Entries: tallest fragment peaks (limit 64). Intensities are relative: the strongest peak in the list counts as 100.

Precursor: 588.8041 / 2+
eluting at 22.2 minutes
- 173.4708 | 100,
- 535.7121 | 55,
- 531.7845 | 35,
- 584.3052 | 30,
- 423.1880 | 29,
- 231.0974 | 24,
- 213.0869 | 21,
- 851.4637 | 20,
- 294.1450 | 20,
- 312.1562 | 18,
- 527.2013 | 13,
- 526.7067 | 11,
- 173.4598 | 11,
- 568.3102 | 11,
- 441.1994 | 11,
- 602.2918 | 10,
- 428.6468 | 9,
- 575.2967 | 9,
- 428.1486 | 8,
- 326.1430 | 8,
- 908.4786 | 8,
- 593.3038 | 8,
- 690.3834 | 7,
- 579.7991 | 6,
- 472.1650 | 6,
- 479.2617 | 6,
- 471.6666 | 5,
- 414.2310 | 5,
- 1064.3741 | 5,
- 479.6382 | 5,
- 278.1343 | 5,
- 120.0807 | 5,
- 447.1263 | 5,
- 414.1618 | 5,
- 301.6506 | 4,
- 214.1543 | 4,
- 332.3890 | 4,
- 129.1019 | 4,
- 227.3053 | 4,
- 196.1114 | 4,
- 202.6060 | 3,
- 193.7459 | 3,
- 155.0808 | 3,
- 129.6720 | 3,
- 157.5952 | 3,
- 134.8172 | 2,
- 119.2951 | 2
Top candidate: GGPGGPGLP(+15.99)GPP(+15.99)GK (prob. 0.35)
Precursor neutral mass: 1175.594 Da
Fragment matches: 129.1019 -> y1-18, 326.1430 -> b5, 414.2310 -> y4, 479.2617 -> int. PGGPGL, 531.7845 -> y12^2+, 575.2967 -> b8-18, 579.7991 -> parent-18^2+, 584.3052 -> y6, 593.3038 -> b8, 851.4637 -> y9, 908.4786 -> y10

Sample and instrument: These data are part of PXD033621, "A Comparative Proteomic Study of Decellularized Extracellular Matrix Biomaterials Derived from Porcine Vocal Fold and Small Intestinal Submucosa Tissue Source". The sample comes from Sus scrofa. Conditions of this sample: material: vocal fold; treatment: native (not decellularized). Proteins were proteolysed with trypsin. Instrument of acquisition: Orbitrap Fusion.